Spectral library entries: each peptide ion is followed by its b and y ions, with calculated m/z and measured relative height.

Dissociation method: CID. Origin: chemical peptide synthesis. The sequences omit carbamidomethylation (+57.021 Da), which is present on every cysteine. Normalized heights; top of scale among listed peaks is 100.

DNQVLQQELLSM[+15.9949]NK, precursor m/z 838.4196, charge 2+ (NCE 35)
- (261.156, 4) y(2)
- (358.136, 14) b(3)
- (408.191, 14) y(3)
- (457.204, 25) b(4)
- (495.223, 100) y(4)
- (570.288, 19) b(5)
- (608.307, 38) y(5)
- (610.321, 1) y(10)++
- (659.855, 1) y(11)++
- (698.347, 11) b(6)
- (721.391, 22) y(6)
- (723.885, 18) y(12)++
- (780.906, 3) y(13)++
- (826.405, 8) b(7)
- (850.434, 18) y(7)
- (955.448, 14) b(8)
- (978.492, 32) y(8)
- (1068.532, 25) b(9)
- (1106.551, 45) y(9)
- (1181.616, 82) b(10)
- (1219.635, 59) y(10)
- (1268.648, 15) b(11)
- (1318.703, 16) y(11)
- (1415.683, 5) b(12)
- (1446.762, 1) y(12)
- (1529.726, 4) b(13)

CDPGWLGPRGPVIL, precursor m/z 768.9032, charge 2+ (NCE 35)
- (245.186, 3) y(2)
- (276.065, 5) b(2)
- (344.254, 1) y(3)
- (373.118, 1) b(3)
- (376.245, 1) y(7)++
- (430.139, 4) b(4)
- (441.307, 2) y(4)
- (461.298, 1) y(9)++
- (498.329, 3) y(5)
- (520.243, 1) b(9)++
- (548.753, 1) b(10)++
- (554.337, 1) y(10)++
- (597.280, 2) b(11)++
- (616.218, 40) b(5)
- (631.374, 85) y(12)++
- (646.814, 17) b(12)++
- (654.430, 3) y(6)
- (688.888, 2) y(13)++
- (729.302, 71) b(6)
- (751.482, 39) y(7)
- (786.324, 17) b(7)
- (808.504, 100) y(8)
- (883.377, 1) b(8)
- (921.588, 64) y(9)
- (1039.478, 7) b(9)
- (1096.499, 4) b(10)
- (1107.667, 6) y(10)
- (1164.689, 4) y(11)
- (1193.552, 1) b(11)
- (1261.742, 22) y(12)
- (1292.620, 9) b(12)
- (1376.769, 1) y(13)
- (1405.704, 1) b(13)

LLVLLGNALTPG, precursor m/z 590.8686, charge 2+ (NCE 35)
- (173.092, 17) y(2)
- (227.175, 2) b(2)
- (274.140, 11) y(3)
- (326.244, 5) b(3)
- (387.224, 1) y(4)
- (439.328, 7) b(4)
- (458.261, 13) y(5)
- (552.412, 24) b(5)
- (572.304, 2) y(6)
- (609.433, 2) b(6)
- (629.325, 17) y(7)
- (723.476, 15) b(7)
- (742.409, 8) y(8)
- (794.513, 3) b(8)
- (855.493, 6) y(9)
- (907.598, 17) b(9)
- (954.562, 1) y(10)
- (1008.645, 100) b(10)

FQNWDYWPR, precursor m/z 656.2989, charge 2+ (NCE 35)
- (272.172, 30) y(2)
- (276.134, 29) b(2)
- (311.161, 1) y(4)++
- (390.177, 9) b(3)
- (458.251, 30) y(3)
- (461.714, 5) y(6)++
- (518.735, 6) y(7)++
- (576.257, 13) b(4)
- (582.765, 12) y(8)++
- (621.314, 35) y(4)
- (691.283, 13) b(5)
- (736.341, 34) y(5)
- (854.347, 8) b(6)
- (922.421, 28) y(6)
- (1036.464, 100) y(7)
- (1040.426, 20) b(7)
- (1137.479, 3) b(8)
- (1164.522, 3) y(8)

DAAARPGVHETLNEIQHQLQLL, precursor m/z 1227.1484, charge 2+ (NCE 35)
- (373.245, 1) y(3)
- (485.247, 5) b(5)
- (486.329, 1) y(4)
- (553.273, 1) b(11)++
- (582.299, 1) b(6)
- (614.387, 2) y(5)
- (639.321, 1) b(7)
- (666.836, 1) b(13)++
- (725.407, 1) y(12)++
- (731.358, 6) b(14)++
- (738.389, 5) b(8)
- (751.446, 9) y(6)
- (787.900, 2) b(15)++
- (789.928, 1) y(13)++
- (851.929, 6) b(16)++
- (858.457, 1) y(14)++
- (875.448, 6) b(9)
- (879.505, 2) y(7)
- (920.458, 12) b(17)++
- (936.502, 1) y(16)++
- (984.488, 55) b(18)++
- (985.029, 55) y(17)++
- (992.589, 5) y(8)
- (1004.491, 11) b(10)
- (1041.030, 43) b(19)++
- (1063.079, 2) y(18)++
- (1098.598, 5) y(19)++
- (1105.059, 100) b(20)++
- (1105.538, 100) b(11)
- (1121.631, 2) y(9)
- (1161.601, 81) b(21)++
- (1169.635, 56) y(21)++
- (1218.623, 5) b(12)
- (1235.674, 2) y(10)
- (1332.666, 4) b(13)
- (1348.758, 2) y(11)
- (1449.806, 5) y(12)
- (1461.708, 11) b(14)
- (1574.792, 17) b(15)
- (1578.849, 3) y(13)
- (1702.851, 19) b(16)
- (1715.907, 3) y(14)
- (1814.976, 1) y(15)
- (1839.910, 8) b(17)
- (1871.997, 1) y(16)
- (1967.968, 1) b(18)
- (1969.050, 5) y(17)